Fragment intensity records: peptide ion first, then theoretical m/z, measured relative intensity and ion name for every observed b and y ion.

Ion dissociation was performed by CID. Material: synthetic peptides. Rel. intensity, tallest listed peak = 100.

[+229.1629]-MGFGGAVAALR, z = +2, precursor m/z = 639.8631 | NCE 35
288.203 3 y2
359.240 3 y3
361.211 32 b1
418.232 21 b2
430.277 7 y4
529.346 6 y5
565.301 26 b3
600.383 5 y6
622.322 12 b4
657.404 11 y7
679.344 16 b5
714.426 48 y8
750.381 73 b6
849.449 46 b7
861.494 21 y9
918.516 100 y10
920.486 47 b8
991.523 61 b9
1104.607 36 b10

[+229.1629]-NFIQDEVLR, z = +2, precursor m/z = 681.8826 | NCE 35
288.203 2 y2
316.174 3 y5^2+
344.213 13 b1
387.271 18 y3
491.282 18 b2
516.314 100 y4
604.366 23 b3
631.341 6 y5
732.424 14 b4
759.400 11 y6
847.451 98 b5
872.484 14 y7
976.494 31 b6
1019.552 17 y8
1075.562 22 b7
1188.646 16 b8

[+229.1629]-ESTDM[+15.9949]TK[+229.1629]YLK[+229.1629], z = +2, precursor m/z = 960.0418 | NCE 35
359.213 13 b1
376.276 100 y1
446.245 4 b2
489.360 23 y2
547.292 9 b3
555.868 4 y5^2+
629.386 45 y6^2+
634.334 9 b7^2+
652.423 20 y3
662.319 91 b4
686.899 11 y7^2+
715.866 10 b8^2+
737.423 6 y8^2+
772.408 26 b9^2+
780.939 36 y9^2+
809.355 8 b5
910.403 27 b6
1009.681 12 y4
1110.729 8 y5
1257.764 34 y6
1267.660 7 b7
1372.791 5 y7
1430.724 6 b8
1473.839 4 y8
1543.808 13 b9
1560.871 7 y9